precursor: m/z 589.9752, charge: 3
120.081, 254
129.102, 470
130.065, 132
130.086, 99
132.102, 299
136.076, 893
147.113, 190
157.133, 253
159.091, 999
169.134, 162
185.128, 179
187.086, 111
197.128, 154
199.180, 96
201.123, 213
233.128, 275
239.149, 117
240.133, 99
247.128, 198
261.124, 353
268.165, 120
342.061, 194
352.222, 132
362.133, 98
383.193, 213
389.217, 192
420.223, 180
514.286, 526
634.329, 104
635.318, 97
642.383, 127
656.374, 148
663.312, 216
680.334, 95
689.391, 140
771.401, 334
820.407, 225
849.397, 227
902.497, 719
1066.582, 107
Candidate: QKYPYWPYKPVADL (0.99)
Modifications: none
Monoisotopic mass: 1766.9032 Da
Mass error: +0.3 ppm
Explained intensity: 67%
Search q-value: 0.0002
Taxon: Danio rerio
Order taken from the database: Q1-Y3, P4-Y5, P7-Y8, P10-A12
Peak identities:
- y1, 132.102
- y2, 247.128
- y5, 514.286
- y6, 642.383
- y8, 902.497
- b3, 420.223
- b5, 680.334
- b2-18, 239.149
- b2-17, 240.133
- b2-18^2, 120.081
- b5-17, 663.312
- b6-17, 849.397
- PV-28 internal, 169.134
- PV internal, 197.128
- YP-28 internal, 233.128
- YP internal, 261.124
- PVA internal, 268.165
- PVAD internal, 383.193
- KYP internal, 389.217
- PYKPVA internal, 656.374
- immonium Y, 136.076
- immonium W, 159.091

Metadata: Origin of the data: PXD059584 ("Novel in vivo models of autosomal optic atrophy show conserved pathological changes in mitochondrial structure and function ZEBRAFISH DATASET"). The material is from Danio rerio. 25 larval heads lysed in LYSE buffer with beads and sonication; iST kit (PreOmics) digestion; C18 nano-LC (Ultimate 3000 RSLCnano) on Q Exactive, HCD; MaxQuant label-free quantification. Sample details: material: larval heads. Enzymatic digestion was performed using trypsin. Instrument: Q Exactive. Charge deconvolution was applied to those fragments whose charge was readable.